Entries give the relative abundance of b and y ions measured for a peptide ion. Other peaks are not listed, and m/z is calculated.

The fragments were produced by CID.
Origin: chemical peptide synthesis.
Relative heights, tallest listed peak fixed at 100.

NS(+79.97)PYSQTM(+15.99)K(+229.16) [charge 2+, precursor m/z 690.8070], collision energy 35
282.05 <3.0%> [b2]
376.28 <40.0%> [y1]
379.10 <2.0%> [b3]
420.23 <2.0%> [y5++]
501.76 <3.0%> [y6++]
523.31 <11.0%> [y2]
542.16 <15.0%> [b4]
550.29 <100.0%> [y7++]
624.36 <49.0%> [y3]
629.20 <23.0%> [b5]
633.79 <82.0%> [y8++]
752.42 <20.0%> [y4]
757.26 <3.0%> [b6]
839.45 <39.0%> [y5]
858.30 <5.0%> [b7]
1002.51 <5.0%> [y6]
1005.34 <4.0%> [b8]
1099.57 <6.0%> [y7]

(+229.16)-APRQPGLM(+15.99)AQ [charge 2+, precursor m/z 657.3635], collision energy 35
301.21 <66.7%> [b1]
548.81 <33.3%> [b8++]
584.33 <100.0%> [b9++]
632.31 <33.3%> [y6]
949.58 <33.3%> [b7]
1013.52 <66.7%> [y9]

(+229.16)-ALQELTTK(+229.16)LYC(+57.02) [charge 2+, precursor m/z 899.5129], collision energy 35
301.21 <10.6%> [b1]
342.11 <1.1%> [y2]
414.29 <12.8%> [b2]
455.20 <1.1%> [y3]
457.25 <1.1%> [y5++]
507.78 <1.1%> [y6++]
542.35 <14.9%> [b3]
564.32 <2.1%> [y7++]
628.84 <3.2%> [y8++]
671.39 <37.2%> [b4]
672.42 <76.6%> [b8++]
692.87 <3.2%> [y9++]
728.96 <92.5%> [b9++]
749.41 <3.2%> [y10++]
784.48 <26.6%> [b5]
810.49 <100.0%> [b10++]
812.45 <27.7%> [y4]
913.50 <11.7%> [y5]
986.57 <5.3%> [b7]
1014.55 <20.2%> [y6]
1127.63 <21.3%> [y7]
1256.68 <14.9%> [y8]
1343.83 <2.1%> [b8]
1384.73 <12.8%> [y9]
1456.91 <2.1%> [b9]
1497.82 <10.6%> [y10]

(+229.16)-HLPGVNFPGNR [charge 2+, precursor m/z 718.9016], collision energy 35
367.23 <35.0%> [b1]
424.25 <1.0%> [b6++]
443.24 <6.0%> [y4]
479.25 <2.0%> [y9++]
480.31 <39.0%> [b2]
497.79 <2.0%> [b7++]
590.30 <3.0%> [y5]
634.39 <2.0%> [b4]
704.35 <5.0%> [y6]
733.46 <2.0%> [b5]
803.42 <1.0%> [y7]
847.50 <4.0%> [b6]
860.44 <4.0%> [y8]
957.49 <100.0%> [y9]
994.57 <9.0%> [b7]
1070.57 <21.0%> [y10]
1262.68 <3.0%> [b10]

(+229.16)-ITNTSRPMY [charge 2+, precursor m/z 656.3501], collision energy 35
313.12 <5.6%> [y2]
343.25 <27.8%> [b1]
410.17 <25.0%> [y3]
434.70 <5.6%> [y7++]
444.30 <11.1%> [b2]
451.77 <100.0%> [b6++]
500.29 <5.6%> [b7++]
558.34 <16.7%> [b3]
566.28 <63.9%> [y4]
659.39 <8.3%> [b4]
746.42 <19.4%> [b5]
754.36 <8.3%> [y6]
868.40 <19.4%> [y7]
902.53 <19.4%> [b6]
969.45 <75.0%> [y8]

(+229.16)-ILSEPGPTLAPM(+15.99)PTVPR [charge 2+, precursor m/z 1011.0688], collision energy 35
343.25 <16.7%> [b1]
456.34 <16.7%> [b2]
543.37 <25.0%> [b3]
569.34 <8.3%> [y5]
672.41 <100.0%> [b4]
813.43 <16.7%> [y7]
826.49 <8.3%> [b6]
884.47 <8.3%> [y8]
1137.67 <8.3%> [b9]
1208.71 <25.0%> [b10]
1349.72 <75.0%> [y13]

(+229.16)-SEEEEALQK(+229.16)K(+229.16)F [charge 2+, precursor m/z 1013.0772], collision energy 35
317.20 <2.0%> [b1]
446.24 <9.0%> [b2]
523.34 <11.0%> [y2]
561.38 <2.0%> [y5++]
575.29 <13.0%> [b3]
596.89 <9.0%> [y6++]
661.42 <9.0%> [y7++]
704.33 <19.0%> [b4]
725.94 <11.0%> [y8++]
751.91 <9.0%> [b9++]
790.46 <11.0%> [y9++]
833.37 <38.0%> [b5]
854.98 <9.0%> [y10++]
880.60 <25.0%> [y3]
904.41 <32.0%> [b6]
930.54 <100.0%> [b10++]
1017.49 <7.0%> [b7]
1121.74 <23.0%> [y5]
1145.55 <16.0%> [b8]
1192.78 <30.0%> [y6]
1321.82 <17.0%> [y7]
1450.87 <13.0%> [y8]
1502.81 <12.0%> [b9]
1579.91 <9.0%> [y9]
1708.95 <3.0%> [y10]

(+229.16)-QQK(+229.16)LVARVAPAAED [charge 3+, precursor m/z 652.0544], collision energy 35
358.23 <9.4%> [b1]
422.28 <15.6%> [b3++]
478.82 <18.7%> [b4++]
486.29 <6.2%> [b2]
502.21 <21.9%> [y5]
528.35 <21.9%> [b5++]
556.31 <6.2%> [y11++]
563.87 <12.5%> [b6++]
573.25 <12.5%> [y6]
641.92 <28.1%> [b7++]
691.46 <21.9%> [b8++]
726.97 <46.9%> [b9++]
734.94 <6.2%> [y12++]
775.50 <12.5%> [b10++]
798.97 <15.6%> [y13++]
811.02 <84.4%> [b11++]
828.42 <3.1%> [y8]
843.55 <6.2%> [b3]
846.54 <84.4%> [b12++]
899.46 <100.0%> [y9]
911.06 <25.0%> [b13++]
998.53 <6.2%> [y10]
1111.61 <6.2%> [y11]

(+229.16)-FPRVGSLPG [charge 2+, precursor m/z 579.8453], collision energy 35
173.09 <23.0%> [y2]
286.18 <2.0%> [y3]
343.20 <5.0%> [y7++]
365.23 <1.0%> [b4++]
377.24 <42.0%> [b1]
393.74 <5.0%> [b5++]
430.23 <1.0%> [y5]
437.26 <40.0%> [b6++]
474.29 <1.0%> [b2]
493.80 <72.0%> [b7++]
529.30 <2.0%> [y6]
542.33 <33.0%> [b8++]
630.39 <3.0%> [b3]
685.40 <3.0%> [y7]
782.45 <100.0%> [y8]
786.48 <2.0%> [b5]
873.51 <8.0%> [b6]
986.60 <43.0%> [b7]

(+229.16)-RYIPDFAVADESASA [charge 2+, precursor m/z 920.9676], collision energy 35
386.27 <4.0%> [b1]
546.81 <13.0%> [b7++]
549.33 <5.0%> [b2]
579.23 <2.0%> [y6]
596.34 <13.0%> [b8++]
631.86 <11.0%> [b9++]
650.26 <3.0%> [y7]
662.42 <23.0%> [b3]
689.37 <100.0%> [b10++]
749.33 <6.0%> [y8]
753.89 <36.0%> [b11++]
759.47 <4.0%> [b4]
797.41 <37.0%> [b12++]
820.37 <5.0%> [y9]
832.93 <31.0%> [b13++]
874.50 <73.0%> [b5]
876.44 <61.0%> [b14++]
967.44 <9.0%> [y10]
1021.57 <7.0%> [b6]
1082.46 <2.0%> [y11]
1092.60 <11.0%> [b7]
1179.52 <8.0%> [y12]
1191.67 <14.0%> [b8]
1262.71 <6.0%> [b9]
1292.60 <1.0%> [y13]
1377.74 <5.0%> [b10]
1506.78 <2.0%> [b11]

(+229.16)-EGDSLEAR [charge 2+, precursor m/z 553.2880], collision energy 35
175.12 <9.0%> [y1]
246.16 <60.0%> [y2]
345.67 <2.0%> [y6++]
359.21 <6.0%> [b1]
375.20 <2.0%> [y3]
416.23 <3.0%> [b2]
488.28 <2.0%> [y4]
531.26 <85.0%> [b3]
575.31 <63.0%> [y5]
618.29 <8.0%> [b4]
690.34 <2.0%> [y6]
731.38 <13.0%> [b5]
747.36 <9.0%> [y7]
860.42 <100.0%> [b6]
931.46 <13.0%> [b7]